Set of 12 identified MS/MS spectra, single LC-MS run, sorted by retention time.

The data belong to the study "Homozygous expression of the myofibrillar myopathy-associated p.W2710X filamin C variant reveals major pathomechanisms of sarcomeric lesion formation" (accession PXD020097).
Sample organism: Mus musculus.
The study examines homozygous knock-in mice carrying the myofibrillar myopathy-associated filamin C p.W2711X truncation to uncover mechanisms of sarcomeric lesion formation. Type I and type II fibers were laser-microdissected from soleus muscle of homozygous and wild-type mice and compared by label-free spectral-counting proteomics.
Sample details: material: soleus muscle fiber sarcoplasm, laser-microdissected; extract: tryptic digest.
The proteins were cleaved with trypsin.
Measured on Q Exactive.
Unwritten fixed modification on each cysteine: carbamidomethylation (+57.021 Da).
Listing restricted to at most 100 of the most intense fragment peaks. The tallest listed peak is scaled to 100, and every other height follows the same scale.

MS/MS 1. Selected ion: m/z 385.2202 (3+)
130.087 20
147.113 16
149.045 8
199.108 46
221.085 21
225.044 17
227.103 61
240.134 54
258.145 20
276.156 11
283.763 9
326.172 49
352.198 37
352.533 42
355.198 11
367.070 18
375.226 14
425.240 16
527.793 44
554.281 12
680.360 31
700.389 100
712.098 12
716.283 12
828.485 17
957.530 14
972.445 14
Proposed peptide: VPEKPEVVEK, probability 0.99
Formula: C52H88N12O17; Precursor mass error: -0.2 ppm
Explained peaks:
y1-17: 130.087
y1: 147.113
internal PE-28: 199.108
internal PE: 227.103
y2-18: 258.145
y2: 276.156
b3: 326.172
y9^3: 352.198
y9^3 isotope: 352.533
internal PEK: 355.198
y3: 375.226
internal PEVV: 425.240
y9^2: 527.793
internal PEVVE: 554.281
b6: 680.360
y6: 700.389
y7: 828.485
y8: 957.530

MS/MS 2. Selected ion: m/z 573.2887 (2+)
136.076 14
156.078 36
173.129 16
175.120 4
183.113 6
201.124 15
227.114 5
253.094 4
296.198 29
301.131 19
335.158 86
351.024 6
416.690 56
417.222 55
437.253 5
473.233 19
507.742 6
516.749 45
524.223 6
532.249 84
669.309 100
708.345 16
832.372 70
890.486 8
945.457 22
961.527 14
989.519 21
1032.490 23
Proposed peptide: ISLYHDNAGR, probability 0.99
Formula: C49H76N16O16; Precursor mass error: +0.3 ppm
Explained peaks:
immonium Y: 136.076
a2: 173.129
y1: 175.120
b2-18: 183.113
b2: 201.124
internal HD: 253.094
b3-18: 296.198
internal YH: 301.131
y6^2: 335.158
y7^2: 416.690
y4: 417.222
y8^2: 473.233
y9-18^2: 507.742
y9^2: 516.749
y5: 532.249
y6: 669.309
y7: 832.372
y8: 945.457
y9: 1032.490

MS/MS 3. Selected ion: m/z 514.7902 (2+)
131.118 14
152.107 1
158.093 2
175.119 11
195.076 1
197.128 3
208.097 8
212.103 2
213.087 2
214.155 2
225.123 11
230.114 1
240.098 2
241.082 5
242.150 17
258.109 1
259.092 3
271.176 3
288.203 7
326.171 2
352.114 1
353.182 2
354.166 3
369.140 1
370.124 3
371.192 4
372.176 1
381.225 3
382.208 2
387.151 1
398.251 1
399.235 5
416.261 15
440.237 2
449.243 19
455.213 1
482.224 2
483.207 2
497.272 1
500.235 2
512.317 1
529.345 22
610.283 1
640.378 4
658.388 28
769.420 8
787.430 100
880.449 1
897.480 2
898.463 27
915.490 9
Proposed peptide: LQEEIQLR, probability 0.99
Formula: C44H77N13O15; Precursor mass error: -0.4 ppm
Explained peaks:
y1-17: 158.093
y1: 175.119
a2: 214.155
b2-17: 225.123
internal QE-28: 230.114
internal QE-18: 240.098
internal EE-18: 241.082
b2: 242.150
internal QE: 258.109
internal EE: 259.092
y2-17: 271.176
y2: 288.203
b3-18: 353.182
b3-17: 354.166
internal QEE-18: 369.140
b3: 371.192
internal EEI: 372.176
internal QEE: 387.151
y3-18: 398.251
y3-17: 399.235
y3: 416.261
y7-18^2: 449.243
b4-18: 482.224
b4-17: 483.207
b4: 500.235
y4-17: 512.317
y4: 529.345
y5-18: 640.378
y5: 658.388
y6-18: 769.420
y6: 787.430
y7-18: 897.480
y7-17: 898.463
y7: 915.490

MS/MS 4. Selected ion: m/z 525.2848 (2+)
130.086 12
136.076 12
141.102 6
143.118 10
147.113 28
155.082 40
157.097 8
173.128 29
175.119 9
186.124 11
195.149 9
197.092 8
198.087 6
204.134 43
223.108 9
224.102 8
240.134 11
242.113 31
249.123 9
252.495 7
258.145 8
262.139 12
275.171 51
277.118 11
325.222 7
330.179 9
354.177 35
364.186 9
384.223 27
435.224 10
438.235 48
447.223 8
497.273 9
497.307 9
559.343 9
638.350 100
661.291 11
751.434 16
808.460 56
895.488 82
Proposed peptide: GPSGLLSYAGK, probability 0.98
Formula: C47H76N12O15; Precursor mass error: -0.3 ppm
Explained peaks:
y1-17: 130.086
immonium Y: 136.076
y1: 147.113
b2: 155.082
y2-18: 186.124
y2: 204.134
b3-18: 224.102
b3: 242.113
y3-17: 258.145
y3: 275.171
internal LSY: 364.186
internal LSYA: 435.224
y4: 438.235
y6: 638.350
y7: 751.434
y8: 808.460
y9: 895.488

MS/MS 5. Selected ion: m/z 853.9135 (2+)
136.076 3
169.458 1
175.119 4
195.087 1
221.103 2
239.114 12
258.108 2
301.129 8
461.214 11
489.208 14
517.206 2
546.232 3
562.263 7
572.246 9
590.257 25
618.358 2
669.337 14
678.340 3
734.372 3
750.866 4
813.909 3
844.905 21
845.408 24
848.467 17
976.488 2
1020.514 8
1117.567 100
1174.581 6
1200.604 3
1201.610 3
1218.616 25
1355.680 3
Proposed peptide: TSYHTPGDMVSITAAR, probability 0.90
Formula: C72H115N21O25S; Precursor mass error: +1.8 ppm
Explained peaks:
immonium Y: 136.076
y1: 175.119
internal HT-18: 221.103
internal HT: 239.114
internal YH: 301.129
a4: 461.214
b4: 489.208
a5: 562.263
b5-18: 572.246
b5: 590.257
y6: 618.358
y13-18^2: 669.337
y13^2: 678.340
y14-18^2: 750.866
prec-18^2: 844.905
prec-18^2 isotope: 845.408
y8: 848.467
y10: 1020.514
y11: 1117.567
y12-18: 1200.604
y12-18 isotope: 1201.610
y12: 1218.616
y13: 1355.680

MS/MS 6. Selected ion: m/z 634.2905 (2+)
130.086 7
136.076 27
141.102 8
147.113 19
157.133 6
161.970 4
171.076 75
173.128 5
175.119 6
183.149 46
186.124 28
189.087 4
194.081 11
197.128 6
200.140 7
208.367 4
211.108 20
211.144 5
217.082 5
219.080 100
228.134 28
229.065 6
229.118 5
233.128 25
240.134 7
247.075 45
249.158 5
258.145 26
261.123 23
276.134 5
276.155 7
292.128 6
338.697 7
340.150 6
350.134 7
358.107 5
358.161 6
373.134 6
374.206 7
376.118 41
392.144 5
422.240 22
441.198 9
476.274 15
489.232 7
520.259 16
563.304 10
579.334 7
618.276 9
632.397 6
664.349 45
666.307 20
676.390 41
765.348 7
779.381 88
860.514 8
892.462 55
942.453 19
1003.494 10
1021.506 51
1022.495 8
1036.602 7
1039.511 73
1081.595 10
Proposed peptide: DMELDTSSIEK, probability 0.99
Formula: C51H86N12O23S; Precursor mass error: +1.2 ppm
Explained peaks:
y1-17: 130.086
y1: 147.113
internal TS-18: 171.076
internal TS: 189.087
internal DT: 217.082
a2: 219.080
b2-18: 229.065
internal LD: 229.118
b2: 247.075
y2-18: 258.145
y2: 276.155
internal ELD-18: 340.150
b3-18: 358.107
internal ELD: 358.161
b3: 376.118
y4: 476.274
y5: 563.304
y6: 664.349
y7: 779.381
y8: 892.462
y9-18: 1003.494
y9: 1021.506
Probably co-isolated: VQPYLDEFQK (2+, m/z 633.82): b2 228.134, y3 422.240, y5 666.307, y7 942.453, y8 1039.511

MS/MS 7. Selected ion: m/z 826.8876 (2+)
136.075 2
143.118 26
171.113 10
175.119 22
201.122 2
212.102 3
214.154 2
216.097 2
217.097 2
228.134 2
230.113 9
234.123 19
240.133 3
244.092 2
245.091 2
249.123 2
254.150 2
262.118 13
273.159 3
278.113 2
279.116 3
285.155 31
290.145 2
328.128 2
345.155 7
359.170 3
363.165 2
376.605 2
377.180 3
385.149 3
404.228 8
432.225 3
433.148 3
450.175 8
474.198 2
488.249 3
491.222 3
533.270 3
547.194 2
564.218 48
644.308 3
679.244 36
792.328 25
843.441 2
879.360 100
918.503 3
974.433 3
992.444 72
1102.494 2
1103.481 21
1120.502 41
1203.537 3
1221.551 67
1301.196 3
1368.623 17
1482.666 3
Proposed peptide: GINFTQLSIDNCDR, probability 0.99
Formula: C68H109N21O25S; Precursor mass error: -1.1 ppm
Explained peaks:
a2: 143.118
b2: 171.113
y1: 175.119
internal LS: 201.122
internal TQ-18: 212.102
internal IN: 228.134
internal TQ: 230.113
internal NF-28: 234.123
internal FT: 249.123
internal NF: 262.118
b3: 285.155
y2: 290.145
internal NFT-18: 345.155
internal FTQ-18: 359.170
internal NFT: 363.165
internal FTQ: 377.180
a4: 404.228
b4: 432.225
y3-17: 433.148
y3: 450.175
internal NFTQ: 491.222
b5: 533.270
y4-17: 547.194
y4: 564.218
b6-17: 644.308
y5: 679.244
y6: 792.328
b8-18: 843.441
y7: 879.360
y8-18: 974.433
y8: 992.444
y9-18: 1102.494
y9-17: 1103.481
y9: 1120.502
y10-18: 1203.537
y10: 1221.551
y11: 1368.623
y12: 1482.666

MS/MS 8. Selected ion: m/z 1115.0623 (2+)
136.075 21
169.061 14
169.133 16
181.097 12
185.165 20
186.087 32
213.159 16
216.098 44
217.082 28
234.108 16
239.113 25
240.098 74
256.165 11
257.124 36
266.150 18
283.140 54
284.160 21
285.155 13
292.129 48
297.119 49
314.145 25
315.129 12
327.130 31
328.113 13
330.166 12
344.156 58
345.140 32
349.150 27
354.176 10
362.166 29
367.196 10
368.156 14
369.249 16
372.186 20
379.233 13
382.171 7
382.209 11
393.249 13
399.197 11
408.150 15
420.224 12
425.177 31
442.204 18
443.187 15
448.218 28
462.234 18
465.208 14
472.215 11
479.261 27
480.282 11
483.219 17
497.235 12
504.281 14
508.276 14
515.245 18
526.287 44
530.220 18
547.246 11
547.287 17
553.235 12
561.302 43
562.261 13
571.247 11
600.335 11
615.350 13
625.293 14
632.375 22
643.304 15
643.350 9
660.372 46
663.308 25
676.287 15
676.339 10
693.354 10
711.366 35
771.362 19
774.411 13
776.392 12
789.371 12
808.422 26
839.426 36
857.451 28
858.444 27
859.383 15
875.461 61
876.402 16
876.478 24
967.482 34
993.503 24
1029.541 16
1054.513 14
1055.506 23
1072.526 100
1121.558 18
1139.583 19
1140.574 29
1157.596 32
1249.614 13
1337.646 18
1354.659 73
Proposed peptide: VIYQGVNTPGQPVSLEGQQQS, probability 0.99
Formula: C96H153N27O34; Precursor mass error: +1.2 ppm
Explained peaks:
immonium Y: 136.075
a2: 185.165
internal QG: 186.087
b2: 213.159
y2-18: 216.098
y2-17: 217.082
y2: 234.108
internal QQ: 257.124
internal PVS-18: 266.150
internal PGQ: 283.140
internal PVS: 284.160
internal QGV: 285.155
internal YQ: 292.129
internal EGQ-18: 297.119
internal GQQ: 314.145
internal EGQ: 315.129
internal SLE: 330.166
y3-18: 344.156
y3-17: 345.140
internal YQG: 349.150
y3: 362.166
internal GVNT: 372.186
internal GQPV: 382.209
internal QGVN: 399.197
internal GQQQ: 442.204
internal EGQQ: 443.187
internal YQGV: 448.218
internal IYQG: 462.234
y4-18: 472.215
internal PGQPV: 479.261
b4: 504.281
internal PVSLE: 526.287
y5-17: 530.220
y5: 547.246
b5: 561.302
a6: 632.375
b6-17: 643.350
b6: 660.372
y6: 676.287
y7-18: 771.362
b7: 774.411
y7: 789.371
b8-18: 857.451
y8-17: 859.383
b8: 875.461
y8: 876.402
b10: 1029.541
y10-18: 1054.513
y10-17: 1055.506
y10: 1072.526
b11-18: 1139.583
b11-17: 1140.574
b11: 1157.596
y13: 1354.659

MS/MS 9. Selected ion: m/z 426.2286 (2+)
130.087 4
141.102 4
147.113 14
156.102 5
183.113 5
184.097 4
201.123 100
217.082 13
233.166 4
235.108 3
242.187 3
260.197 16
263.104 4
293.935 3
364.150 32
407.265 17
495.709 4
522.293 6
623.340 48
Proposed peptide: DLTDFLK, probability 0.90
Formula: C39H62N8O13; Precursor mass error: -1.2 ppm
Explained peaks:
y1-17: 130.087
y1: 147.113
a2: 201.123
internal TD: 217.082
internal DF-28: 235.108
y2-18: 242.187
y2: 260.197
internal DF: 263.104
internal TDF: 364.150
y3: 407.265
y4: 522.293
y5: 623.340

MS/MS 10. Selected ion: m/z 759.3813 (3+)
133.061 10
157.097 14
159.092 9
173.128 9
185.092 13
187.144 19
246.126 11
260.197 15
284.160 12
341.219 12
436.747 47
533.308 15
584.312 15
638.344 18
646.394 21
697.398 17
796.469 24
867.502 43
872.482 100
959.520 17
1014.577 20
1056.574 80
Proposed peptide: TLCLTCVISGDPSPEISWLK, probability 0.90
Formula: C100H162N24O32S2; Precursor mass error: -0.3 ppm
Explained peaks:
internal PS-28: 157.097
immonium W: 159.092
internal PS: 185.092
a2: 187.144
y2: 260.197
y7^2: 436.747
y4: 533.308
y5: 646.394
y7: 872.482
y8: 959.520
y9: 1056.574

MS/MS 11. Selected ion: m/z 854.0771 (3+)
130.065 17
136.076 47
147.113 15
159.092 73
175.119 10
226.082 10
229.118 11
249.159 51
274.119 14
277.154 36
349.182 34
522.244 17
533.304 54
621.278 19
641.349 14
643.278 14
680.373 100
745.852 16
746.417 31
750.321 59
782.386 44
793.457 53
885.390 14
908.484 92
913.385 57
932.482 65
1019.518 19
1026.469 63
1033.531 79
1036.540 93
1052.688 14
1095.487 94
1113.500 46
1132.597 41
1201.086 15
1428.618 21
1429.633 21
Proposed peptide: [Gln->pyro-Glu]-QGPHFAEYLSWEVTGECNVLLK, probability 0.90
Formula: C117H170N28O35S; Precursor mass error: -0.4 ppm
Explained peaks:
immonium Y: 136.076
y1: 147.113
immonium W: 159.092
internal EV: 229.118
internal YL-28: 249.159
internal SW: 274.119
internal YL: 277.154
b6: 621.278
y6: 746.417
b7: 750.321
a8: 885.390
b8: 913.385
y8: 932.482
b9: 1026.469
y9: 1033.531
b10-18: 1095.487
b10: 1113.500
y10: 1132.597
b12: 1428.618
b12 isotope: 1429.633

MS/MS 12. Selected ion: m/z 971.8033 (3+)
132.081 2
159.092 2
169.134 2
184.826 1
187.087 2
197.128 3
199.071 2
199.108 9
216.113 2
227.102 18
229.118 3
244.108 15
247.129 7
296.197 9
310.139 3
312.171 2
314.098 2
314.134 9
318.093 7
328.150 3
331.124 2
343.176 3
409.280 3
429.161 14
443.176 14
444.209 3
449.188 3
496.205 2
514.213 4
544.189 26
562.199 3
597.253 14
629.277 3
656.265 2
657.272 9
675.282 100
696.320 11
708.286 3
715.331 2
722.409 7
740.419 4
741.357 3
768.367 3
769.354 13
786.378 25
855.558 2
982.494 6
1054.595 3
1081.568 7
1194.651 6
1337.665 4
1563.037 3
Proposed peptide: GWVSENIPVVITTEPTEDATVPESDDL, probability 0.90
Formula: C127H197N29O49; Precursor mass error: +2.3 ppm
Explained peaks:
immonium W: 159.092
internal PV-28: 169.134
internal PV: 197.128
internal PT: 199.108
a2: 216.113
internal EP: 227.102
y2-18: 229.118
b2: 244.108
y2: 247.129
internal PVV: 296.197
internal TEP-18: 310.139
internal PES: 314.134
internal SDD: 318.093
internal TEP: 328.150
internal SEN: 331.124
b3: 343.176
internal IPVV: 409.280
internal PESD: 429.161
internal PTED: 443.176
internal SENI: 444.209
y4: 449.188
internal PTEDA: 514.213
internal PESDD: 544.189
b6-17: 656.265
y6-18: 657.272
y6: 675.282
b7-18: 768.367
b7-17: 769.354
b7: 786.378
b9: 982.494
b10: 1081.568
b11: 1194.651